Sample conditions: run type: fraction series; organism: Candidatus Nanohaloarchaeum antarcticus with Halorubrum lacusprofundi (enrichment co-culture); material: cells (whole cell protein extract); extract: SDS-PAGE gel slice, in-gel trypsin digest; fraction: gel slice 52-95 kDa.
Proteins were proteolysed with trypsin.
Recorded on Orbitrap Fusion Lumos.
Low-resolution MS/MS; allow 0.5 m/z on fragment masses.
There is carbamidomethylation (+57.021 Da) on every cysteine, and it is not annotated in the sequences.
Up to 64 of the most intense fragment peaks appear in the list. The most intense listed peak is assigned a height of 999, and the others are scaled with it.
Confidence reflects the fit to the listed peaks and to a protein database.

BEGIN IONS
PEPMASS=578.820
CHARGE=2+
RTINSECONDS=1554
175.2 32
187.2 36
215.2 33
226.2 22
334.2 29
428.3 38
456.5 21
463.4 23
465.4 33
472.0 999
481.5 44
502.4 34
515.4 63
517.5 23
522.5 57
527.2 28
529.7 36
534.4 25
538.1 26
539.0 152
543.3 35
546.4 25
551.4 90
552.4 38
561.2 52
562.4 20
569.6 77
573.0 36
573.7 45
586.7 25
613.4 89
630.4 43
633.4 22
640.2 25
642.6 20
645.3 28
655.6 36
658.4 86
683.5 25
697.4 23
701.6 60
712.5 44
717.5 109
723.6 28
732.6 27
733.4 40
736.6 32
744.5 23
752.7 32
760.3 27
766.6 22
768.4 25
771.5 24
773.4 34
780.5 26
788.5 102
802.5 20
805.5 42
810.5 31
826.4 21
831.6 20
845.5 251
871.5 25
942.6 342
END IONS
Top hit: LTPGASDQVIR (confidence 99%)
Modified residues: none
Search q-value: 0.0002
Measured neutral mass: 1155.625 Da
Identified fragments: {"472.0": "y9++", "942.6": "y9", "845.5": "y8", "717.5": "y6", "788.5": "y7", "613.4": "y5-NH3", "515.4": "y4", "630.4": "y5", "187.2": "a2", "215.2": "b2", "175.2": "y1", "771.5": "y7-NH3"}